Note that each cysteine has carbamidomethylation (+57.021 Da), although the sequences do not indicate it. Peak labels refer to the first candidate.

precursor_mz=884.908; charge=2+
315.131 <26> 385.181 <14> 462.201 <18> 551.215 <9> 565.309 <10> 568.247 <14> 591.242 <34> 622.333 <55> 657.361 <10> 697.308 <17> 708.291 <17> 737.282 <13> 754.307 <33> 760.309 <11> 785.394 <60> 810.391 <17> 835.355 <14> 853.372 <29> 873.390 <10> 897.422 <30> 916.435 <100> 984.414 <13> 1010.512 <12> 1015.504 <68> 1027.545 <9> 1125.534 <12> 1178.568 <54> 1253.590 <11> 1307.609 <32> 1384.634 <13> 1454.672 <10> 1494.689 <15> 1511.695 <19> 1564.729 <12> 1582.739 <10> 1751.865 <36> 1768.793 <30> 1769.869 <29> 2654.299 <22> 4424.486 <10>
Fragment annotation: 315.131 is b3+ | 462.201 is b4+ | 565.309 is y4+ | 591.242 is b5+ | 622.333 is y5+ | 737.282 is b6-NH3+ | 754.307 is b6+ | 785.394 is y6+ | 835.355 is b7-H2O+ | 853.372 is b7+ | 916.435 is y7+ | 984.414 is b8+ | 1015.504 is y8+ | 1178.568 is y9+ | 1307.609 is y10+ | 1454.672 is y11+ | 1564.729 is y12-H2O+ | 1582.739 is y12+ | 1768.793 is parent+
Suggested sequence: ADQFEYVMYGQVYR (99%)
Molecular formula: C81H113N19O24S
Share of listed intensity explained: 65%
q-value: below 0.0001
Likely interfering peptide: AWQMQDLSLQCAYR/2 at m/z 885.42, with 697.308 is y5+ | 760.309 is b6+ | 810.391 is y6+ | 873.390 is b7+ | 897.422 is y7+ | 1010.512 is y8+ | 1125.534 is y9+ | 1253.590 is y10+ | 1384.634 is y11+

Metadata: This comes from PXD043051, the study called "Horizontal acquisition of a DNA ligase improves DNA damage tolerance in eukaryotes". The origin of the sample is Adineta vaga. The sample: material: whole animal soluble protein extract. The digesting enzyme was trypsin. Acquisition instrument: timsTOF Pro.